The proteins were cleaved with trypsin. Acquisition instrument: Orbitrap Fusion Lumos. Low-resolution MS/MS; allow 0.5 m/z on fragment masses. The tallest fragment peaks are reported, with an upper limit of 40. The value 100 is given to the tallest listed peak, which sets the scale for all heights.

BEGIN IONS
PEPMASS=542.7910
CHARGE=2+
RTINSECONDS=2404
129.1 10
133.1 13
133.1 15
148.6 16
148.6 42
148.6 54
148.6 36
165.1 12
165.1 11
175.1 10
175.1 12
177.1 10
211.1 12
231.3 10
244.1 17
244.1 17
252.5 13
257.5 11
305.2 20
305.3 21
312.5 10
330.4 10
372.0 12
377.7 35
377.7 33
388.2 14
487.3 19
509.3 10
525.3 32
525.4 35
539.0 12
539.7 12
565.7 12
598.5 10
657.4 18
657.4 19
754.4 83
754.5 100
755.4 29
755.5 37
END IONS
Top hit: GDASPGLVAAAR (0.99)
Error: +0.2 ppm
Neutral mass: 1083.567 Da
Order not fixed by the main ion series: G1-A3, G6-L7
Fragment assignments:
175.1,y1
244.1,b3
377.7,y8 2+
388.2,y4
487.3,y5
657.4,y7
754.5,y8
755.4,y8 isotope